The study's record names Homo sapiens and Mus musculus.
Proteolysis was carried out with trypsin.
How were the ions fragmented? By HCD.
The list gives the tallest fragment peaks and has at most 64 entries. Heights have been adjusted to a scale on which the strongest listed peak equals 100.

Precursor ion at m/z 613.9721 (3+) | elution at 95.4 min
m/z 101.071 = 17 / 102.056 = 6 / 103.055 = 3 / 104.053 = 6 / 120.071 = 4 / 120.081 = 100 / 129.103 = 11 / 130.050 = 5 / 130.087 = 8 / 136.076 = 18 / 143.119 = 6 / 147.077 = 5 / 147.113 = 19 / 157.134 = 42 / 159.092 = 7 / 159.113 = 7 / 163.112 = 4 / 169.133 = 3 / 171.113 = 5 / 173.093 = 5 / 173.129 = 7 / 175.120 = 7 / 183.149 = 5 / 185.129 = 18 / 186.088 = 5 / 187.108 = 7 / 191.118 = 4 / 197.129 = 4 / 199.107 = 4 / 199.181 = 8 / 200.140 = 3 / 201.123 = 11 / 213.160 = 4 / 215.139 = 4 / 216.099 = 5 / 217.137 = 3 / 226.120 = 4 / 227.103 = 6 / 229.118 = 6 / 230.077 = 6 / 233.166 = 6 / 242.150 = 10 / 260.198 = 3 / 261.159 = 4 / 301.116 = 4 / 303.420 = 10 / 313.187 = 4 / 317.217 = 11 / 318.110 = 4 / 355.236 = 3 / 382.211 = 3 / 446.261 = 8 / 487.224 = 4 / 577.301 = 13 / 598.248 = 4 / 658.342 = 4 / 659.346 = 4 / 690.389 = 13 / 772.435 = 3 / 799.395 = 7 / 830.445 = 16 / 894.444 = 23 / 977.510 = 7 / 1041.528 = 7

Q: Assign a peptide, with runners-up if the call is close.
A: ALQSVDNAFGM[Oxidation]LMEGLK [0.99]

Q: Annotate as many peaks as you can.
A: y1 (147.113), y2 (260.198), y3 (317.217), y3++ (159.113), y4 (446.261), y5 (577.301), y6 (690.389), y8 (894.444), b2 (185.129), b3 (313.187), b8 (799.395), y1-H2O (129.103), y1-NH3 (130.087), y8-CH4SO (830.445), y9-CH4SO (977.510), b4-H2O (382.211), a2 (157.134), int GL-CO (143.119), int GL (171.113), int NA (186.088), int SV (187.108), int QS (216.099), int DN (230.077), int LQ (242.150), int DNA (301.116), int MEG (318.110), imm. Q (101.071), imm. E (102.056), imm. M (104.053), imm. F (120.081)

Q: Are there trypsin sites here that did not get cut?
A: None were missed.

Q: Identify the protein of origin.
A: Ectonucleotide pyrophosphatase/phosphodiesterase family member 3 (Enpp3, Q6DYE8, Mus musculus), residues 341 to 357.

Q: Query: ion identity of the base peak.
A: What appears at m/z 120.081 is imm. F, namely the immonium ion of phenylalanine.